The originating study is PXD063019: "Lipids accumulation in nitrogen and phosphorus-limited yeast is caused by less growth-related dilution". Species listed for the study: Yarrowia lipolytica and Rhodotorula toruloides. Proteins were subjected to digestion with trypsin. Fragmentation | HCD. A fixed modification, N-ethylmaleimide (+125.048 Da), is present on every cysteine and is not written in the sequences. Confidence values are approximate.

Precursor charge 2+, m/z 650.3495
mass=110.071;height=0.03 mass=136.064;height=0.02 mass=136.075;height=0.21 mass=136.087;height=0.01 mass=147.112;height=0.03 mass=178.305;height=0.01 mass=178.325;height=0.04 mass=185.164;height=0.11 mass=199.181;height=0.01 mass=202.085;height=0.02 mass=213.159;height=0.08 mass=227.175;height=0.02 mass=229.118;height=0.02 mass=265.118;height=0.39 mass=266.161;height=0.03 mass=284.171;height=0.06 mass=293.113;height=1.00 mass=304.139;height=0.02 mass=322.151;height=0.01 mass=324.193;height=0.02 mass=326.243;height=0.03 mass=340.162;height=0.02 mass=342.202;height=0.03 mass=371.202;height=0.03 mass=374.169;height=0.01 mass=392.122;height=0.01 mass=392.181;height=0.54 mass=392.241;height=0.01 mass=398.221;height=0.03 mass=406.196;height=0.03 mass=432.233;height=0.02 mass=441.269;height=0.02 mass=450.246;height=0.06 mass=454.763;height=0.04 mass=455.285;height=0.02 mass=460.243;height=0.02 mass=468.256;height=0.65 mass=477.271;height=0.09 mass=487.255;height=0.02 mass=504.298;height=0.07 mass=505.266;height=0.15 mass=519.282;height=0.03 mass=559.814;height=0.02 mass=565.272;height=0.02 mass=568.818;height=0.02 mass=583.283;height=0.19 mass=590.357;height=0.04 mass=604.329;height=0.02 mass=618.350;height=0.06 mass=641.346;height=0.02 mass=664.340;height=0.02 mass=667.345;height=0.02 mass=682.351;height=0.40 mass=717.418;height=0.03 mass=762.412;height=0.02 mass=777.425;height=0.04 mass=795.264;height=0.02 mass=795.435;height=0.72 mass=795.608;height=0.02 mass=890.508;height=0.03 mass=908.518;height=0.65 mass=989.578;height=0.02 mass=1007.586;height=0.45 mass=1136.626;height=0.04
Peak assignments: y1 (147.112) | y2 (284.171) | y3 (371.202) | y4 (468.256) | y5 (583.283) | y6 (682.351) | y7 (795.435) | y7^2 (398.221) | y8 (908.518) | y8^2 (454.763) | y9 (1007.586) | y9^2 (504.298) | y10 (1136.626) | y10^2 (568.818) | b2 (293.113) | b3 (392.181) | b4 (505.266) | b5 (618.350) | b6 (717.418) | y2-18 (266.161) | y4-18 (450.246) | y5-18 (565.272) | y6-18 (664.340) | y7-18 (777.425) | y8-18 (890.508) | y9-18 (989.578) | y10-18^2 (559.814) | b3-18 (374.169) | b4-18 (487.255) | a2 (265.118) | a4 (477.271) | a5 (590.357) | parent-18^2 (641.346) | internal VI-28 (185.164) | internal IL-28 (199.181) | internal VI (213.159) | internal IL (227.175) | internal EV (229.118) | internal PSH-18 (304.139) | internal PSH (322.151) | internal EVI-18 (324.193) | internal VIL (326.243) | internal EVI (342.202) | internal ILVD (441.269) | internal EVIL (455.285) | imm(H) (110.071) | imm(Y) (136.075)
Ranked matches:
#1 YEVILVDPSHK [99%]
Monoisotopic mass: 1298.6871 Da
Backbone bonds with an ion: 10 of 10
Measured neutral mass: 1298.684 Da
Residues whose order the peaks leave open: none